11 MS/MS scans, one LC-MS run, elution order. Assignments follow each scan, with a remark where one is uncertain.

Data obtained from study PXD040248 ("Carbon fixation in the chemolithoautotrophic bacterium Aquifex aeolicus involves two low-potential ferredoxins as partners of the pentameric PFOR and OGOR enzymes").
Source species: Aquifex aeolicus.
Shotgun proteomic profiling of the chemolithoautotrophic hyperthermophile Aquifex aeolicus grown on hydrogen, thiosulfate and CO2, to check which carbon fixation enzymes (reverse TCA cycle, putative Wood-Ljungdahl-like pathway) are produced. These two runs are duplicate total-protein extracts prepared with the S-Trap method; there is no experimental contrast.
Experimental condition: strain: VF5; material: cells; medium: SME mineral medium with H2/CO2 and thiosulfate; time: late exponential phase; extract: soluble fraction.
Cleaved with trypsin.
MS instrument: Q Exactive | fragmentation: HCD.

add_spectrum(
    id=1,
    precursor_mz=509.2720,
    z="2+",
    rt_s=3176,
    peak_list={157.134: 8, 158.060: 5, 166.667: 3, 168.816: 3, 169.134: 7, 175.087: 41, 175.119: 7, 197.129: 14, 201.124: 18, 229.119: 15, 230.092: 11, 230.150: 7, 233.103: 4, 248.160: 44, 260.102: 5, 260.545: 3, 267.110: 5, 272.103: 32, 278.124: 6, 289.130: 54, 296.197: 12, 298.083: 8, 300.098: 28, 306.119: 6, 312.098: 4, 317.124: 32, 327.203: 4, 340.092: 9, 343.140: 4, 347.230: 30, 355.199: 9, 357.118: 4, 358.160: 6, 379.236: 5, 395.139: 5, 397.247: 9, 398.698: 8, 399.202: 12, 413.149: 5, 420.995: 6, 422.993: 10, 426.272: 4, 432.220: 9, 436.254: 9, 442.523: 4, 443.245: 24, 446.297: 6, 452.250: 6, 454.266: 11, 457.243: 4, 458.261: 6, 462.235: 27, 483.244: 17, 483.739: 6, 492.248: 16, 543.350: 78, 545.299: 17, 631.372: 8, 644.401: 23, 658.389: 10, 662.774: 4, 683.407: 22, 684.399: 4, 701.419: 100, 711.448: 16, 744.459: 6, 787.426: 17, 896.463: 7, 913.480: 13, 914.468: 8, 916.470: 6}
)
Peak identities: [(175.119, "y1"), (432.220, "y4"), (545.299, "y5"), (658.389, "y6"), (787.426, "y7"), (916.470, "y8"), (229.119, "b2"), (358.160, "b3"), (201.124, "a2")]
Call: VEEIIEAGR isolated at M+2
Confidence in the match: 75%
Could also be: none in contention
Observed mass: 1016.529 Da (M+2 peak)

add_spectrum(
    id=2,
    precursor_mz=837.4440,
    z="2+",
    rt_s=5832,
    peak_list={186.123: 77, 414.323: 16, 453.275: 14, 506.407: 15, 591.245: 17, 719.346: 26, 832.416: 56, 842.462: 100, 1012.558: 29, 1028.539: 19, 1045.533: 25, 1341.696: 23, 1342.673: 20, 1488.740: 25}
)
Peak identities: [(842.462, "y8"), (1012.558, "y10"), (1341.696, "y13"), (1488.740, "y14"), (186.123, "b1"), (719.346, "b6"), (832.416, "b7"), (1028.539, "b9")]
Call: [Carbamidomethyl]-KFEEAGIPVVGDDIK
Confidence in the match: 30%
Could also be: K[Carbamidomethyl]FEEAGIPVVGDDIK (prob. 10%)
The fragments leave the site open.
Observed mass: 1672.873 Da

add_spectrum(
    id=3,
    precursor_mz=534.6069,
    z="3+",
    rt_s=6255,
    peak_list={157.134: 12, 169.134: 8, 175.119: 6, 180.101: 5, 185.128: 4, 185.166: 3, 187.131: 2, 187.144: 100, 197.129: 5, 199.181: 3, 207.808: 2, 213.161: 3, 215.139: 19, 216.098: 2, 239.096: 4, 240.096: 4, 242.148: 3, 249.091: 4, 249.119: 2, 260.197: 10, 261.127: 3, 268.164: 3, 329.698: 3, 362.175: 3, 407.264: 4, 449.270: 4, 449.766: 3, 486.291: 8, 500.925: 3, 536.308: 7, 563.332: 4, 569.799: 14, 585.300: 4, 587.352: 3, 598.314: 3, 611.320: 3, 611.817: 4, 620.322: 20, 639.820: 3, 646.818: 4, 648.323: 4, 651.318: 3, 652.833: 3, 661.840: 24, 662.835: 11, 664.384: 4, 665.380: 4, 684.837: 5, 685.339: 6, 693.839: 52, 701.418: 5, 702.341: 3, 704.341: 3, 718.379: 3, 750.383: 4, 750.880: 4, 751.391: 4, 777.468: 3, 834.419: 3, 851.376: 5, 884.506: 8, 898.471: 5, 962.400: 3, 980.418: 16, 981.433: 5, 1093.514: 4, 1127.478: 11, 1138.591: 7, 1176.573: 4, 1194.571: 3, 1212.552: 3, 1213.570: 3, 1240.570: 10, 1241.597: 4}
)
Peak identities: [(260.197, "y2"), (407.264, "y3"), (536.308, "y4"), (1138.591, "y9"), (569.799, "y9^2+"), (620.322, "y10^2+"), (693.839, "y11^2+"), (750.383, "y12^2+"), (215.139, "b2"), (362.175, "b3"), (611.320, "y10-18^2+"), (661.840, "y11-64^2+"), (684.837, "y11-18^2+"), (718.379, "y12-64^2+"), (197.129, "b2-18"), (187.144, "a2"), (249.091, "internal-M[Oxidation]T"), (261.127, "internal-LM[Oxidation]"), (611.817, "y10-18^2+ 13C"), (685.339, "y11-18^2+ 13C"), (750.880, "y12^2+ 13C")]
Call: TLM[Oxidation]TPSRFDEFLK isolated at M+1
Confidence in the match: 99%
Could also be: none in contention
Monoisotopic mass: 1599.7967 Da; Observed mass: 1600.799 Da (M+1 peak)

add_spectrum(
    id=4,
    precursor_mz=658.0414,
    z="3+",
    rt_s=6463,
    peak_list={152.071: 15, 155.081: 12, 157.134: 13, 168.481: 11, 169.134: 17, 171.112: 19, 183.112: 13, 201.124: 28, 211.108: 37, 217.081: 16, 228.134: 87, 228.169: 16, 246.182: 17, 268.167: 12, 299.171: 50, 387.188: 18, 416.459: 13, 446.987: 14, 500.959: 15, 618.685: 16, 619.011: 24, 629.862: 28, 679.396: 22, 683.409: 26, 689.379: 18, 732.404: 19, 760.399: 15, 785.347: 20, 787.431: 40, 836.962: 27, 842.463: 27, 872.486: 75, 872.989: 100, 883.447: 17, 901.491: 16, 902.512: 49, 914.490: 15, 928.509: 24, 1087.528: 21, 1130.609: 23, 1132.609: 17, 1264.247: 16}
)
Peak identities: [(246.182, "y2"), (732.404, "y6"), (902.512, "y8"), (629.862, "y11^2+"), (679.396, "y12^2+"), (787.431, "y14^2+"), (836.962, "y15^2+"), (872.486, "y16^2+"), (228.134, "b2"), (299.171, "b3"), (228.169, "y2-18"), (211.108, "b2-17"), (171.112, "internal-AV"), (217.081, "internal-SE"), (387.188, "internal-AVSE"), (872.989, "y16^2+ 13C")]
Call: VQAVSEVKDLGLC[Carbamidomethyl]QVVVK isolated at M+1
Confidence in the match: 90%
Could also be: none in contention
Monoisotopic mass: 1970.0870 Da; Observed mass: 1971.102 Da (M+1 peak)

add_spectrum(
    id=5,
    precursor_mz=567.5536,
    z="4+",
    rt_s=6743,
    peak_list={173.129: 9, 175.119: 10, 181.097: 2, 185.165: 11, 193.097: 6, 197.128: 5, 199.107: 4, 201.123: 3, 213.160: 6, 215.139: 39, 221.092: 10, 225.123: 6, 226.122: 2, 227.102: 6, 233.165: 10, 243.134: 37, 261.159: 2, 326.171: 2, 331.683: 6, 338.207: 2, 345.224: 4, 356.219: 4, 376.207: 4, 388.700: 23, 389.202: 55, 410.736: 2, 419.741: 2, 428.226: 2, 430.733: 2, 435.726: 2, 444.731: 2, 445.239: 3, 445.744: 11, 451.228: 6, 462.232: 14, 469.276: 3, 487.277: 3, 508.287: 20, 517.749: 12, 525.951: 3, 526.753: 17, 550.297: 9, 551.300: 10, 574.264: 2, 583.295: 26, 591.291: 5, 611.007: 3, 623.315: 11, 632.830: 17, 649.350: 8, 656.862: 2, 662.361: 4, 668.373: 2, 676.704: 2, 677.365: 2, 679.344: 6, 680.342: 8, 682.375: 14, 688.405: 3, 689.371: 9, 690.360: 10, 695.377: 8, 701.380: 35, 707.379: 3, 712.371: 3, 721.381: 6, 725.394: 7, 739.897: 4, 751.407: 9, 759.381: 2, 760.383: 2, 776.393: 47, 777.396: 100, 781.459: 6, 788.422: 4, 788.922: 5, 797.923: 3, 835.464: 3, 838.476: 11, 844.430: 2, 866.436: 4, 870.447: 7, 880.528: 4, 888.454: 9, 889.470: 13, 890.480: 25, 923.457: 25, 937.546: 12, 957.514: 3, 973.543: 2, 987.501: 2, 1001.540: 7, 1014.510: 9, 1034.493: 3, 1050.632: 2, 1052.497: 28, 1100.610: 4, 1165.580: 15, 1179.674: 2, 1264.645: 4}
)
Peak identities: [(175.119, "y1"), (345.224, "y3"), (508.287, "y4"), (623.315, "y5"), (751.407, "y6"), (376.207, "y6^2+"), (866.436, "y7"), (923.457, "y8"), (462.232, "y8^2+"), (1052.497, "y9"), (526.753, "y9^2+"), (1165.580, "y10"), (583.295, "y10^2+"), (389.202, "y10^3+"), (1264.645, "y11"), (632.830, "y11^2+"), (689.371, "y12^2+"), (739.897, "y13^2+"), (788.422, "y14^2+"), (525.951, "y14^3+"), (611.007, "y16^3+"), (649.350, "y17^3+"), (682.375, "y18^3+"), (701.380, "y19^3+"), (221.092, "b2"), (591.291, "b5"), (690.360, "b6"), (888.454, "b8"), (444.731, "b8^2+"), (1001.540, "b9"), (1100.610, "b10"), (1034.493, "y9-18"), (517.749, "y9-18^2+"), (574.264, "b5-17"), (870.447, "b8-18"), (435.726, "b8-18^2+"), (193.097, "a2"), (662.361, "a6"), (973.543, "a9"), (181.097, "internal-PT-18"), (185.165, "internal-IV-28"), (197.128, "internal-VP"), (199.107, "internal-PT"), (213.160, "internal-IV"), (215.139, "internal-TI"), (225.123, "internal-IE-18"), (243.134, "internal-IE"), (428.226, "internal-GVDR"), (788.922, "y14^2+ 13C")]
Call: YGVDRVPTIVIEGDKDYGIR isolated at M+2
Confidence in the match: 99%
Could also be: none in contention
Monoisotopic mass: 2264.1801 Da; Observed mass: 2266.185 Da (M+2 peak)

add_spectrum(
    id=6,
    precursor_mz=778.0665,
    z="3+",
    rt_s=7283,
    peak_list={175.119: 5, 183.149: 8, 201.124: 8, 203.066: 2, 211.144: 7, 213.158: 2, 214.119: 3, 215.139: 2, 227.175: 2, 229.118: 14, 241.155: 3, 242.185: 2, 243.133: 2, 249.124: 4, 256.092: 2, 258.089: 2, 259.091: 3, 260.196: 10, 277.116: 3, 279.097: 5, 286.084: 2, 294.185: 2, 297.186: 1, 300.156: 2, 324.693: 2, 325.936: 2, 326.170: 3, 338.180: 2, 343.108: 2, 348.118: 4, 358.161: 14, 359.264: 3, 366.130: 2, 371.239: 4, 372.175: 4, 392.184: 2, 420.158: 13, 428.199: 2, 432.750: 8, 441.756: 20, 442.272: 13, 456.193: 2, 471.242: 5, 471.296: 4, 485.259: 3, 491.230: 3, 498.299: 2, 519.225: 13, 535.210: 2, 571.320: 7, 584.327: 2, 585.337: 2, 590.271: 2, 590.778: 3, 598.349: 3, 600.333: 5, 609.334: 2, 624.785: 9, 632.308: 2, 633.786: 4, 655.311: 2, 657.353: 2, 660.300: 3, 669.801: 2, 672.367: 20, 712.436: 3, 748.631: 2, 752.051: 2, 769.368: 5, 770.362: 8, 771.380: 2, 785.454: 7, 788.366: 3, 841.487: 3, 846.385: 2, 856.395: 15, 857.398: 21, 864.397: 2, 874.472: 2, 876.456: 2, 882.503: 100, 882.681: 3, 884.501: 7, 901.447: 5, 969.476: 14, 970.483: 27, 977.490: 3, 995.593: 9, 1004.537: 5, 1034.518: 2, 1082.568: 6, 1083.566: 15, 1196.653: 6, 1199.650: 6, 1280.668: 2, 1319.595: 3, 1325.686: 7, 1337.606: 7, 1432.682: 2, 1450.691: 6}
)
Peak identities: [(175.119, "y1"), (371.239, "y3"), (442.272, "y4"), (571.320, "y5"), (672.367, "y6"), (785.454, "y7"), (882.503, "y8"), (441.756, "y8^2+"), (995.593, "y9"), (498.299, "y9^2+"), (788.366, "b7"), (901.447, "b8"), (590.271, "b10^2+"), (633.786, "b11^2+"), (1337.606, "b12"), (1450.691, "b13"), (432.750, "y8-18^2+"), (286.084, "b2-18"), (343.108, "b3-18"), (456.193, "b4-18"), (624.785, "b11-18^2+"), (1319.595, "b12-18"), (660.300, "b12-18^2+"), (1432.682, "b13-18"), (183.149, "internal-LP-28"), (203.066, "internal-DS"), (211.144, "internal-LP"), (215.139, "internal-LT"), (242.185, "internal-IK"), (243.133, "internal-EI"), (279.097, "internal-YD"), (300.156, "internal-GEI"), (348.118, "internal-YDS-18"), (366.130, "internal-YDS"), (392.184, "internal-IYD"), (590.778, "b10^2+ 13C")]
Call: E[Methyl]C[Carbamidomethyl]GIKGEIYDSALPLTEAPVR
Confidence in the match: 90%
Could also be: none in contention
Monoisotopic mass: 2331.1780 Da; Mass error: -0.2 ppm; Observed mass: 2331.178 Da

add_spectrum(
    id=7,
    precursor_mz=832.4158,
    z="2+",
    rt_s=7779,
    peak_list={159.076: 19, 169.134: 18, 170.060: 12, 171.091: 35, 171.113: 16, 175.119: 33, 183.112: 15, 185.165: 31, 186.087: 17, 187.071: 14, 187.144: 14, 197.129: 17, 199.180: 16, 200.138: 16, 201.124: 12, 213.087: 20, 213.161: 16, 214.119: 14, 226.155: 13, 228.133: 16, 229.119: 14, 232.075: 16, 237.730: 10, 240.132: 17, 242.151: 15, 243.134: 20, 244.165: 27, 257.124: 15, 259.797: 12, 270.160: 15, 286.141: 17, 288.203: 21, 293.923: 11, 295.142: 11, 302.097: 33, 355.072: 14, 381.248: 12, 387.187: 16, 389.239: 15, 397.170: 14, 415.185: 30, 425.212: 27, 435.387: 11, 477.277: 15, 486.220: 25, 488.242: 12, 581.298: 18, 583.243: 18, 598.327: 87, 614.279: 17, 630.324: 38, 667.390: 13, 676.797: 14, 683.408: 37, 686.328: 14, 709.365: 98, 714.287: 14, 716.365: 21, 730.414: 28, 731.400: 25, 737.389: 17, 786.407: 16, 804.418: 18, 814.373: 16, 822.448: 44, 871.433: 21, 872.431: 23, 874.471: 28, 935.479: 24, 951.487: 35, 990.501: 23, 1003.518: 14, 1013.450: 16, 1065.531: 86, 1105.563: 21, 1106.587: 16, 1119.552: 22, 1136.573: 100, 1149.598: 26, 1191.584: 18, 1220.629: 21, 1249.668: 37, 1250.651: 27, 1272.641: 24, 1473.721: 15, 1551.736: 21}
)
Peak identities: [(175.119, "y1"), (425.212, "y3"), (709.365, "y6"), (822.448, "y7"), (951.487, "y8"), (1065.531, "y9"), (1136.573, "y10"), (1249.668, "y11"), (229.119, "b2"), (286.141, "b3"), (415.185, "b4"), (1119.552, "y10-17"), (397.170, "b4-18"), (581.298, "b6-18"), (201.124, "a2"), (387.187, "a4"), (302.097, "internal-N[Deamidated]GE")]
Call: IN[Deamidated]GELANEIGNLYSR
Confidence in the match: 98%
Could also be: none in contention
Monoisotopic mass: 1662.8213 Da; Mass error: -2.6 ppm; Observed mass: 1662.817 Da

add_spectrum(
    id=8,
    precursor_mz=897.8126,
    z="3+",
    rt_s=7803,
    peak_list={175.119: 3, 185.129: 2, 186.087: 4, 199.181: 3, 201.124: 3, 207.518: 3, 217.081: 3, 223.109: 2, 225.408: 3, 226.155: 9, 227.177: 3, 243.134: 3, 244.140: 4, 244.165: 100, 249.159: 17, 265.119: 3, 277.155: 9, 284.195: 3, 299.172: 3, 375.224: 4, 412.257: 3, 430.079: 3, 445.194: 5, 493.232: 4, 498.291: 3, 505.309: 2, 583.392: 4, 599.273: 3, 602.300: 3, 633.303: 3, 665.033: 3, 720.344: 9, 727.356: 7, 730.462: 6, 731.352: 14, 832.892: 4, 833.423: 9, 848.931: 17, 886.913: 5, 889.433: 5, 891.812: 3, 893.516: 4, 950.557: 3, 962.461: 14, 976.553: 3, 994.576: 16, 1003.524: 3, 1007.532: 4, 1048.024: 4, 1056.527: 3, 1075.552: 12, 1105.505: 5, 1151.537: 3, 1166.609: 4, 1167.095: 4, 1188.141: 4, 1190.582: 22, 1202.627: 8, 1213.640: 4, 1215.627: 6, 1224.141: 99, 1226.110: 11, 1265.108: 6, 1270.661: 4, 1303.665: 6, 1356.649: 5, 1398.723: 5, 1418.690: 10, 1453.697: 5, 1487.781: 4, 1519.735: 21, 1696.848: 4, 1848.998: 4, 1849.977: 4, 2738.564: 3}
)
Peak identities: [(244.165, "y2"), (1056.527, "y9"), (602.300, "y10^2+"), (1696.848, "y15"), (848.931, "y15^2+"), (583.392, "b5"), (730.462, "b6"), (893.516, "b7"), (994.576, "b8"), (1848.998, "b16"), (1166.609, "b20^2+"), (1224.141, "b21^2+"), (226.155, "y2-18"), (1202.627, "y21-17^2+"), (976.553, "b8-18"), (1215.627, "b21-17^2+"), (891.812, "prec-17^3+"), (201.124, "internal-VT"), (265.119, "internal-YT")]
Call: RLVTIFYTPPIGEFVDRTPEDPK isolated at M+1
Confidence in the match: 90%
Could also be: none in contention
Monoisotopic mass: 2689.4116 Da; Observed mass: 2690.416 Da (M+1 peak)

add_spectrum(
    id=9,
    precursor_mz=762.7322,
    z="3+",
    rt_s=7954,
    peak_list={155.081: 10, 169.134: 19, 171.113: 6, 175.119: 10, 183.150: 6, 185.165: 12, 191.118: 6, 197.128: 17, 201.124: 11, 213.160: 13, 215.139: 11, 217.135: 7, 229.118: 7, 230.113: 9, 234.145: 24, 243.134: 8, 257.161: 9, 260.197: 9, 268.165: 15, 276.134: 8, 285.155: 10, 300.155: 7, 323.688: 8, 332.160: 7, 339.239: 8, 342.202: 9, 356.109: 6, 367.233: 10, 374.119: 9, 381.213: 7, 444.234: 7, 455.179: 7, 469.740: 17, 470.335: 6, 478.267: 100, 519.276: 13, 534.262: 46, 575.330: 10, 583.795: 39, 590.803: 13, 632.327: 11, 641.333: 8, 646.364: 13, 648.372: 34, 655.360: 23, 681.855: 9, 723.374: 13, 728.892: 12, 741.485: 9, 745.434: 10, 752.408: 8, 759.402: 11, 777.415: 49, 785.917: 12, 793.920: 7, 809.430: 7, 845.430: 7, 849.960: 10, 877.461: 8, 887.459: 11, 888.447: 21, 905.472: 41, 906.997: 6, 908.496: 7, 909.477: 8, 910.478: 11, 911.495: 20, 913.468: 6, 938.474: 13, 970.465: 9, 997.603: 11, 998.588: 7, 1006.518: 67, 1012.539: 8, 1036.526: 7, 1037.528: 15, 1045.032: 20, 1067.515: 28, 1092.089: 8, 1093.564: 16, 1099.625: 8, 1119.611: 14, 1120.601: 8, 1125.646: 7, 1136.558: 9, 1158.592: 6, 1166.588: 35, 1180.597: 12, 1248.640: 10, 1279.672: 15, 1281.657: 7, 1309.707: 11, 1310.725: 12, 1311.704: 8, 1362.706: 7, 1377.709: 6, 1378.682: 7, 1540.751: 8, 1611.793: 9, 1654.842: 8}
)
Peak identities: [(175.119, "y1"), (911.495, "y8"), (1012.539, "y9"), (1309.707, "y12"), (655.360, "y12^2+"), (728.892, "y13^2+"), (849.960, "y15^2+"), (374.119, "b3"), (356.109, "b3-18"), (455.179, "b4-18")]
Call: EDEVLLEFPSLTPEKPLGDR isolated at M+2
Confidence in the match: 90%
Could also be: none in contention
Monoisotopic mass: 2283.1634 Da; Observed mass: 2285.175 Da (M+2 peak)

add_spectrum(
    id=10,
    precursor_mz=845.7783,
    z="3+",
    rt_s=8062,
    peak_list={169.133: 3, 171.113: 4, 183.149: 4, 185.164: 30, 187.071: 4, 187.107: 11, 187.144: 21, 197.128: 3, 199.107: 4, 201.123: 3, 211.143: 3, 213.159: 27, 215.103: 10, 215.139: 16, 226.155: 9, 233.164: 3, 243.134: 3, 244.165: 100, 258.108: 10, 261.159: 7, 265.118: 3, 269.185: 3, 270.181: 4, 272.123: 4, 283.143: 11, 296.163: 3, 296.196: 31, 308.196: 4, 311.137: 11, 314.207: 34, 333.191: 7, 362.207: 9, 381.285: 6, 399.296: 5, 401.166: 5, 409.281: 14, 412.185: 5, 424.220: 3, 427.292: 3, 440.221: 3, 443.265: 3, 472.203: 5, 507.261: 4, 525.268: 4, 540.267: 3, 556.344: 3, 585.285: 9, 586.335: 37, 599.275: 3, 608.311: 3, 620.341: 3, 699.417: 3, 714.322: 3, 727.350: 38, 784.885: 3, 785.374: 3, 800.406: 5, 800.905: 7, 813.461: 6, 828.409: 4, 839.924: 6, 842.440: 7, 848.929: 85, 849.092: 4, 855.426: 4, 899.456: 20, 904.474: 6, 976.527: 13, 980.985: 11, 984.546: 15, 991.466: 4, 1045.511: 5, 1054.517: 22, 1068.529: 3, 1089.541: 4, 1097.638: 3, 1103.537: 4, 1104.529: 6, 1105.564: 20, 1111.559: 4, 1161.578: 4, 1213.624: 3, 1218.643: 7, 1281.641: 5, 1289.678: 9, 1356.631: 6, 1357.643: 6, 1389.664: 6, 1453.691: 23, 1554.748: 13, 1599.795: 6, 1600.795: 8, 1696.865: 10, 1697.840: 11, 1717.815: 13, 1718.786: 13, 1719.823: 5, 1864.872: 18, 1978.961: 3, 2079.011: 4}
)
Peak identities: [(244.165, "y2"), (585.285, "y5"), (842.440, "y7"), (1389.664, "y12"), (1599.795, "y14"), (800.406, "y14^2+"), (1696.865, "y15"), (848.929, "y15^2+"), (899.456, "y16^2+"), (980.985, "y17^2+"), (1054.517, "y18^2+"), (1161.578, "y20^2+"), (213.159, "b2"), (314.207, "b3"), (427.292, "b4"), (226.155, "y2-18"), (839.924, "y15-18^2+"), (1045.511, "y18-18^2+"), (296.196, "b3-18"), (409.281, "b4-18"), (556.344, "b5-18"), (185.164, "a2"), (399.296, "a4"), (171.113, "internal-IG"), (183.149, "internal-PI-28"), (187.071, "internal-GE"), (187.107, "internal-VD-28"), (187.144, "internal-TI-28"), (197.128, "internal-TI-18"), (199.107, "internal-TP"), (201.123, "internal-VT"), (211.143, "internal-PI"), (215.103, "internal-VD"), (215.139, "internal-TI"), (233.164, "internal-IF-28"), (261.159, "internal-IF"), (265.118, "internal-YT"), (283.143, "internal-FY-28"), (308.196, "internal-PPI"), (311.137, "internal-FY"), (362.207, "internal-TIF"), (412.185, "internal-FYT"), (424.220, "internal-IFY"), (525.268, "internal-TIFY"), (800.905, "y14^2+ 13C"), (1600.795, "y14 13C")]
Call: LVTIFYTPPIGEFVDRTPEDPK isolated at M+1
Confidence in the match: 98%
Could also be: none in contention
Monoisotopic mass: 2533.3104 Da; Observed mass: 2534.313 Da (M+1 peak)

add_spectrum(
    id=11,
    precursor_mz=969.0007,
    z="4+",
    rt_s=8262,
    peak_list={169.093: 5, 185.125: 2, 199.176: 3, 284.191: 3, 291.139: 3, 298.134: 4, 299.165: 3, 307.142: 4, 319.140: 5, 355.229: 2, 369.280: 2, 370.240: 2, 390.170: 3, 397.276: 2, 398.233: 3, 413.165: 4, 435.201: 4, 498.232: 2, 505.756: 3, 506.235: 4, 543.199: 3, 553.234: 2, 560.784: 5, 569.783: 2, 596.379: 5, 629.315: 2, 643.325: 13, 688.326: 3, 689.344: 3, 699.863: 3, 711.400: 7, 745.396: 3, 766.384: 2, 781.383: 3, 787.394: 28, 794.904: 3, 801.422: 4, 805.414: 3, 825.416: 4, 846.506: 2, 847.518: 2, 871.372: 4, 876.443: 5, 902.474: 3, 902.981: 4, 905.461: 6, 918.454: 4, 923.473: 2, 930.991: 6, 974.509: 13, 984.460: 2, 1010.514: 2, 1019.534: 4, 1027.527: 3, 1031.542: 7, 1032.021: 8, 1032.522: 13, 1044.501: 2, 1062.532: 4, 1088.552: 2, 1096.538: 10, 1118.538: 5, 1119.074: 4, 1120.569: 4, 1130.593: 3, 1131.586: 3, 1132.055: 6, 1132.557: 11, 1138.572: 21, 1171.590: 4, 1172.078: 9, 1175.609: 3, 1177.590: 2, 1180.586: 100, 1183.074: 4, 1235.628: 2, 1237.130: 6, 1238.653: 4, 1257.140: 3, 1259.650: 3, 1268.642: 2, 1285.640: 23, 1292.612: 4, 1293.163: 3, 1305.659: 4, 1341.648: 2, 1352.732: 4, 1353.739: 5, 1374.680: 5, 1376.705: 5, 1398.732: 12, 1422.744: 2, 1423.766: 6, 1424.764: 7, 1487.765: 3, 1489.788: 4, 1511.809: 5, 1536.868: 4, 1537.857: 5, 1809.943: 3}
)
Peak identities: [(307.142, "y2"), (435.201, "y4"), (506.235, "y5"), (766.384, "y7"), (1019.534, "y10"), (1376.705, "y13"), (1489.788, "y14"), (745.396, "y14^2+"), (902.474, "y17^2+"), (930.991, "y18^2+"), (974.509, "y19^2+"), (1032.021, "y20^2+"), (1096.538, "y21^2+"), (1132.055, "y22^2+"), (1180.586, "y23^2+"), (787.394, "y23^3+"), (1237.130, "y24^2+"), (397.276, "b4"), (596.379, "b6"), (711.400, "b7"), (923.473, "b9"), (1010.514, "b10"), (1138.572, "b11"), (1285.640, "b12"), (1398.732, "b13"), (1511.809, "b14"), (1171.590, "y23-18^2+"), (1172.078, "y23-17^2+"), (905.461, "b9-18"), (1120.569, "b11-18"), (413.165, "internal-PAED"), (688.326, "internal-PDSQFL"), (902.981, "y17^2+ 13C"), (1032.522, "y20^2+ 13C"), (1132.557, "y22^2+ 13C")]
Call: ILGLAQDPDSQFLIPAEDSGSNIISNRPGVFIAGAC[Carbamidomethyl]K isolated at M+2
Confidence in the match: 99%
Could also be: none in contention
Monoisotopic mass: 3869.9622 Da; Observed mass: 3871.974 Da (M+2 peak)